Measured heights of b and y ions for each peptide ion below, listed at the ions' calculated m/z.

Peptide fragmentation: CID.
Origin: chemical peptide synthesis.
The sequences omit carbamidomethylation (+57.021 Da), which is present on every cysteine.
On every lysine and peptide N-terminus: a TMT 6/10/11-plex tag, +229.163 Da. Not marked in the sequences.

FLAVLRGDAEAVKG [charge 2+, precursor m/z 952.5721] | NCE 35
```text
377.239: 8 <b1+>
433.297: 19 <y2+>
459.758: 2 <y7++>
488.269: 4 <y8++>
490.323: 14 <b2+>
493.821: 1 <b7++>
532.366: 7 <y3+>
551.335: 5 <b8++>
561.360: 16 <b3+>
566.320: 1 <y9++>
603.403: 29 <y4+>
622.862: 7 <y10++>
651.374: 8 <b10++>
660.428: 21 <b4+>
672.396: 4 <y11++>
686.893: 13 <b11++>
707.914: 8 <y12++>
732.445: 6 <y5+>
736.427: 7 <b12++>
764.456: 13 <y13++>
773.512: 19 <b5+>
803.482: 75 <y6+>
915.056: 100 <b13++>
918.509: 13 <y7+>
929.613: 32 <b6+>
975.531: 20 <y8+>
986.635: 4 <b7+>
1101.662: 82 <b8+>
1131.632: 6 <y9+>
1172.699: 7 <b9+>
1244.716: 6 <y10+>
1301.741: 28 <b10+>
1343.784: 7 <y11+>
1372.779: 11 <b11+>
1414.822: 6 <y12+>
1471.847: 12 <b12+>
1527.906: 4 <y13+>
```

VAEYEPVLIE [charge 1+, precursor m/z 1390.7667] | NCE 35
```text
400.276: 2 <b2+>
529.318: 19 <b3+>
570.350: 2 <y5+>
692.382: 22 <b4+>
821.424: 100 <b5+>
918.477: 13 <b6+>
1017.545: 44 <b7+>
1130.630: 79 <b8+>
1243.714: 84 <b9+>
```

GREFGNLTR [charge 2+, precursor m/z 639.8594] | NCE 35
```text
276.167: 9 <y2+>
287.192: 9 <b1+>
389.251: 13 <y3+>
443.293: 43 <b2+>
445.738: 30 <b6++>
496.767: 13 <y8++>
502.280: 30 <b7++>
503.294: 9 <y4+>
552.804: 96 <b8++>
560.315: 30 <y5+>
572.335: 48 <b3+>
707.383: 100 <y6+>
719.404: 9 <b4+>
776.425: 13 <b5+>
836.426: 61 <y7+>
890.468: 22 <b6+>
1003.552: 22 <b7+>
1104.600: 91 <b8+>
```

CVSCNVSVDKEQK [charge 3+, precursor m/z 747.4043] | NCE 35
```text
376.276: 8 <y1+>
390.201: 9 <b1+>
489.269: 8 <b2+>
495.821: 100 <y4++>
504.334: 10 <y2+>
553.335: 7 <y5++>
576.301: 4 <b3+>
602.869: 4 <y6++>
633.377: 7 <y3+>
646.385: 12 <y7++>
695.919: 6 <y8++>
736.332: 4 <b4+>
804.418: 6 <b10++>
832.956: 4 <y10++>
850.375: 6 <b5+>
868.939: 10 <b11++>
876.472: 20 <y11++>
926.006: 15 <y12++>
932.969: 10 <b12++>
949.443: 7 <b6+>
990.635: 4 <y4+>
1036.475: 3 <b7+>
1105.662: 4 <y5+>
1135.544: 3 <b8+>
1204.730: 1 <y6+>
1250.571: 26 <b9+>
1291.762: 3 <y7+>
```

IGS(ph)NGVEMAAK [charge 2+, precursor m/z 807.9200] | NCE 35
```text
343.254: 22 <b1+>
376.276: 73 <y1+>
400.276: 12 <b2+>
439.254: 1 <y6++>
447.313: 42 <y2+>
518.350: 32 <y3+>
567.274: 3 <b3+>
608.286: 1 <y9++>
636.796: 9 <y10++>
649.390: 44 <y4+>
681.317: 22 <b4+>
738.339: 26 <b5+>
778.433: 77 <y5+>
837.407: 29 <b6+>
877.501: 23 <y6+>
934.523: 23 <y7+>
966.450: 31 <b7+>
1048.566: 100 <y8+>
1097.490: 19 <b8+>
1168.527: 13 <b9+>
1215.564: 4 <y9+>
1239.564: 36 <b10+>
1272.586: 12 <y10+>
```

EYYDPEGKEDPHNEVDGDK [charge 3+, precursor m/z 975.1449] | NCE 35
```text
359.213: 3 <b1+>
376.276: 15 <y1+>
491.303: 1 <y2+>
522.276: 2 <b2+>
548.324: 20 <y3+>
571.786: 2 <y8++>
620.312: 12 <y9++>
663.351: 5 <y4+>
685.339: 3 <b3+>
720.874: 1 <b8++>
762.419: 4 <y5+>
785.396: 4 <b9++>
800.366: 80 <b4+>
842.909: 96 <b10++>
891.462: 5 <y6+>
897.419: 2 <b5+>
920.976: 33 <y12++>
949.486: 11 <y13++>
959.965: 5 <b12++>
1005.505: 6 <y7+>
1016.986: 3 <b13++>
1026.462: 5 <b6+>
1062.534: 100 <y15++>
1081.508: 5 <b14++>
1120.048: 3 <y16++>
1131.042: 2 <b15++>
1142.564: 1 <y8+>
1188.555: 35 <b16++>
1239.617: 70 <y9+>
1274.579: 23 <b18++>
1283.111: 4 <y18++>
1354.644: 3 <y10+>
1684.811: 16 <b10+>
```

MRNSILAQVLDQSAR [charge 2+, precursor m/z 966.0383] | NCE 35
```text
333.188: 3 <y3+>
361.211: 2 <b1+>
461.247: 81 <y4+>
494.265: 1 <y9++>
508.300: 3 <b7++>
517.312: 6 <b2+>
572.329: 8 <b8++>
576.274: 3 <y5+>
607.349: 2 <y11++>
621.863: 9 <b9++>
631.355: 2 <b3+>
678.405: 6 <b10++>
689.358: 5 <y6+>
718.387: 2 <b4+>
735.919: 31 <b11++>
785.937: 6 <y14++>
788.426: 5 <y7+>
799.948: 3 <b12++>
831.471: 5 <b5+>
843.464: 6 <b13++>
878.982: 11 <b14++>
916.485: 9 <y8+>
944.555: 19 <b6+>
987.522: 8 <y9+>
1015.592: 8 <b7+>
1100.606: 9 <y10+>
1143.651: 8 <b8+>
1213.690: 5 <y11+>
1242.719: 5 <b9+>
1300.722: 8 <y12+>
1355.803: 7 <b10+>
1414.765: 9 <y13+>
1470.830: 100 <b11+>
1570.866: 1 <y14+>
1598.889: 1 <b12+>
1685.921: 1 <b13+>
1756.958: 6 <b14+>
```

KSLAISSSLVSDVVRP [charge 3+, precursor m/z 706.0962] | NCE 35
```text
272.172: 2 <y2+>
294.218: 2 <b1++>
337.734: 7 <b2++>
371.240: 9 <y3+>
394.276: 21 <b3++>
429.794: 60 <b4++>
470.309: 33 <y4+>
486.336: 40 <b5++>
529.796: 35 <y10++>
573.312: 21 <y11++>
585.336: 12 <y5+>
587.428: 9 <b1+>
616.884: 30 <b8++>
629.854: 9 <y12++>
665.372: 14 <y13++>
672.367: 42 <y6+>
673.426: 100 <b9++>
674.460: 40 <b2+>
722.961: 14 <b10++>
766.477: 9 <b11++>
771.436: 37 <y7+>
787.544: 5 <b3+>
823.990: 74 <b12++>
858.581: 9 <b4+>
873.524: 86 <b13++>
884.520: 14 <y8+>
923.059: 9 <b14++>
971.552: 23 <y9+>
1001.109: 47 <b15++>
1058.697: 14 <b6+>
1145.729: 21 <b7+>
1258.700: 7 <y12+>
1329.737: 5 <y13+>
```

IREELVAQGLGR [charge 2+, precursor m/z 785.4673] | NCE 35
```text
232.140: 1 <y2+>
343.254: 19 <b1+>
345.224: 3 <y3+>
402.246: 17 <y4+>
471.772: 7 <y9++>
485.300: 9 <b6++>
499.355: 32 <b2+>
520.819: 9 <b7++>
530.305: 7 <y5+>
536.293: 1 <y10++>
584.848: 32 <b8++>
601.342: 24 <y6+>
613.359: 86 <b9++>
614.344: 20 <y11++>
628.398: 32 <b3+>
669.901: 43 <b10++>
698.411: 64 <b11++>
700.410: 22 <y7+>
757.441: 100 <b4+>
813.494: 82 <y8+>
870.525: 13 <b5+>
942.537: 47 <y9+>
969.593: 30 <b6+>
1040.630: 25 <b7+>
1071.579: 63 <y10+>
1168.689: 35 <b8+>
1225.710: 15 <b9+>
1227.680: 5 <y11+>
1338.794: 14 <b10+>
1395.816: 48 <b11+>
```

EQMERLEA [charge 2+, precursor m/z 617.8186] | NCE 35
```text
332.182: 2 <y3+>
359.213: 20 <b1+>
374.687: 4 <y6++>
438.716: 7 <y7++>
452.231: 57 <b5++>
487.271: 29 <b2+>
488.283: 34 <y4+>
508.773: 12 <b6++>
573.295: 100 <b7++>
747.354: 34 <b4+>
748.366: 21 <y6+>
876.424: 18 <y7+>
```

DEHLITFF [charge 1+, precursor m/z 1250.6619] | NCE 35
```text
474.240: 11 <b2+>
611.299: 33 <b3+>
724.383: 76 <b4+>
777.429: 5 <y6+>
837.467: 100 <b5+>
906.472: 6 <y7+>
938.514: 28 <b6+>
1085.583: 59 <b7+>
```

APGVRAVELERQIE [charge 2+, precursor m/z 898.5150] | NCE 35
```text
301.207: 25 <b1+>
389.203: 2 <y3+>
398.260: 3 <b2+>
455.282: 5 <b3+>
505.303: 8 <b8++>
545.304: 53 <y4+>
554.350: 10 <b4+>
561.845: 7 <b9++>
621.844: 3 <y10++>
626.367: 23 <b10++>
674.347: 20 <y5+>
699.889: 2 <y12++>
704.417: 92 <b11++>
710.451: 17 <b5+>
748.415: 73 <y13++>
768.446: 100 <b12++>
781.488: 25 <b6+>
787.431: 87 <y6+>
824.988: 78 <b13++>
880.557: 52 <b7+>
916.473: 7 <y7+>
1009.599: 87 <b8+>
1015.542: 12 <y8+>
1086.579: 30 <y9+>
1122.683: 12 <b9+>
1251.726: 67 <b10+>
1407.827: 3 <b11+>
1495.823: 7 <y13+>
```